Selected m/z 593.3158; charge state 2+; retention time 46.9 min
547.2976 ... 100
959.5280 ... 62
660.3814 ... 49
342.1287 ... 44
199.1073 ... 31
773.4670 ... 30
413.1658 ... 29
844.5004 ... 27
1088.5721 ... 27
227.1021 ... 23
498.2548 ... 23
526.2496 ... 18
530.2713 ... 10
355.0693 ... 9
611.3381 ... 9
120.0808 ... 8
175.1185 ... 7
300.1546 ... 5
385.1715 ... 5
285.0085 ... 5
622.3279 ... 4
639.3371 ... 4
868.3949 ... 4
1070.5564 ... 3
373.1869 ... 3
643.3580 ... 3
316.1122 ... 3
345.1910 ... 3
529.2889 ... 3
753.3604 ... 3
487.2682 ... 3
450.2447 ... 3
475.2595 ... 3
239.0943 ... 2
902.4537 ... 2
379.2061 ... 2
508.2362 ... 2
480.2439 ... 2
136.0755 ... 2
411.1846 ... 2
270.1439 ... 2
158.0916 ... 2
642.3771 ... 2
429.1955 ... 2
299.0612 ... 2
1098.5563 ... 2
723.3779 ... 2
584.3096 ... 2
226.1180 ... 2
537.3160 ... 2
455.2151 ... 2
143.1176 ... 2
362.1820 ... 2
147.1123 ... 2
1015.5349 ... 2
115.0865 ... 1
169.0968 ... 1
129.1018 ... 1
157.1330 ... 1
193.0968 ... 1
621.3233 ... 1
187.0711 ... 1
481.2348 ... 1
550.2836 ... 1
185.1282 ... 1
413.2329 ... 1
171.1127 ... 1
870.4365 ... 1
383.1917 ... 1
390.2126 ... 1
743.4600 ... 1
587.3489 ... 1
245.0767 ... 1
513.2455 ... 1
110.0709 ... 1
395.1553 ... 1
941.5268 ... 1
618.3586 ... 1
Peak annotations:
mz,ion
120.0808,imm F
157.1330,int. AL-CO
158.0916,y1-NH3
169.0968,int. PA
175.1185,y1
185.1282,int. AL
187.0711,int. N(+0.98)A
199.1073,a2
226.1180,int. PAG
227.1021,b2
245.0767,int. EN(+0.98)
300.1546,int. N(+0.98)AL
316.1122,int. EN(+0.98)A
342.1287,b3
362.1820,y3-NH3
373.1869,int. PAGF
379.2061,y3
385.1715,a4
395.1553,b4-H2O
413.1658,b4
429.1955,int. EN(+0.98)AL
450.2447,y4
498.2548,a5
508.2362,b5-H2O
526.2496,b5
530.2713,y5-NH3
547.2976,y5
584.3096,prec-H2O(2+)
611.3381,a6
621.3233,b6-H2O
639.3371,b6
643.3580,y6-NH3
660.3814,y6
773.4670,y7
844.5004,y8
959.5280,y9
1070.5564,y10-H2O
1088.5721,y10
Peptide: PEN(+0.98)ALLPAGFR - 0.99
Calculated mass: 1184.6190 Da | Mass error: -1.6 ppm | Intensity explained: 87% | Neutral mass: 1184.617 Da | Residues whose order the peaks leave open: G9-F10

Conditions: Species sampled: Homo sapiens. Fragmentation: HCD.